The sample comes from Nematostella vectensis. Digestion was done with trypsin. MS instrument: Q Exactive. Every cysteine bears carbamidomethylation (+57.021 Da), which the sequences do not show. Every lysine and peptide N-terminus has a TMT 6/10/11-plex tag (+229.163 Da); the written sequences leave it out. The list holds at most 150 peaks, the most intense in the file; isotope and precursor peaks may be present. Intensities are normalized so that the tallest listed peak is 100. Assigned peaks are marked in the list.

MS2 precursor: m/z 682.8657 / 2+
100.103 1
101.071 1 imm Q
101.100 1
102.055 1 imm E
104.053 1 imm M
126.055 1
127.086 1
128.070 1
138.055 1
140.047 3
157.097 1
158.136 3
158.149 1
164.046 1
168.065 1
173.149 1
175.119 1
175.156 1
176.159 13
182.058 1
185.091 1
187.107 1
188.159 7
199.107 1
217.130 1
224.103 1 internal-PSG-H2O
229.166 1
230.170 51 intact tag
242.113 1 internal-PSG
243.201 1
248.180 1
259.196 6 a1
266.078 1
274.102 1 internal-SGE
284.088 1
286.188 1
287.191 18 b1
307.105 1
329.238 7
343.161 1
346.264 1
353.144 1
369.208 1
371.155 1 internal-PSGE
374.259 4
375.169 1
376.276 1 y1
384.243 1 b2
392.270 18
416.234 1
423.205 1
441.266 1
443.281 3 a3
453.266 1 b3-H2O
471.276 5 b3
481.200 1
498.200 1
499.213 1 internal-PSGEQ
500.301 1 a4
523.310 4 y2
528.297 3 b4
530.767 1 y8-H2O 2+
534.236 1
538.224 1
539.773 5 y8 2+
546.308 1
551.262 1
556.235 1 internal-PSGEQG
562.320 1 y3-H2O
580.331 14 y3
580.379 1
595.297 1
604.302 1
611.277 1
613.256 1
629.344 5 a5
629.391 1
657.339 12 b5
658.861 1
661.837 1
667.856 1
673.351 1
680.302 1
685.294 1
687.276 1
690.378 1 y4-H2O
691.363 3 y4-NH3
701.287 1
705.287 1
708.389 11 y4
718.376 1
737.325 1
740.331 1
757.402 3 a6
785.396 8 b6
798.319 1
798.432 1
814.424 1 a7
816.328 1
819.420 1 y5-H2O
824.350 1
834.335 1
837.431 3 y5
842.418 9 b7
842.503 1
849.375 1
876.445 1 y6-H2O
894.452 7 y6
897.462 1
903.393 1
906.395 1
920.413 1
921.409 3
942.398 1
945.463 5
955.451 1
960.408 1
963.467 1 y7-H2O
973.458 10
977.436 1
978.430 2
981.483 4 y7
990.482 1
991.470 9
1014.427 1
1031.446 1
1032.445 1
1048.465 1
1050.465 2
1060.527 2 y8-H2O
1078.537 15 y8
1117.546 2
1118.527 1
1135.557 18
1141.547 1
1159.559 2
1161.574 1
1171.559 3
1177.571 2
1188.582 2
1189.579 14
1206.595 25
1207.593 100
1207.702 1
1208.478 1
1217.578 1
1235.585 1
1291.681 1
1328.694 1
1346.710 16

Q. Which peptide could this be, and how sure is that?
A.
1. GPSGEQGM(+15.99)K 99%